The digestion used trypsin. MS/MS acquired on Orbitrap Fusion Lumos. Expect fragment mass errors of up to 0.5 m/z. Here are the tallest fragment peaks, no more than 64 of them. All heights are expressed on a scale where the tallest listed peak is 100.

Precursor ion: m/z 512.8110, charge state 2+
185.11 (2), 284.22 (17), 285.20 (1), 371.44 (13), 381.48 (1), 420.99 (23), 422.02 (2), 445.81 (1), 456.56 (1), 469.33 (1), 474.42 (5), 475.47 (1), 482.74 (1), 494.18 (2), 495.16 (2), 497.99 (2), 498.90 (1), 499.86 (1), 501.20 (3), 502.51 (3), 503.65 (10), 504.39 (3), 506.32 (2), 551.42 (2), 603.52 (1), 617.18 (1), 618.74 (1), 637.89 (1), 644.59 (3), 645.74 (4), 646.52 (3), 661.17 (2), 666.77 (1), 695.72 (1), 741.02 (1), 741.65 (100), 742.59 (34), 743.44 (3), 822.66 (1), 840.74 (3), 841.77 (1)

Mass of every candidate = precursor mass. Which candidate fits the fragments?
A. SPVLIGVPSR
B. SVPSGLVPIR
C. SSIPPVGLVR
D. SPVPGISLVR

Best fit: D
The b and y ion matches total 8 for A, 4 for B, 3 for C and 12 for D.

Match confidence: almost certain, 99%
Fragment ions:
741.65  y7
742.59  y7 isotope
420.99  y8²⁺
284.22  b3
371.44  y7²⁺
503.65  parent-H2O²⁺
474.42  y4
840.74  y8
644.59  y6
185.11  b2
551.42  b6
841.77  y8 isotope
475.47  y4 isotope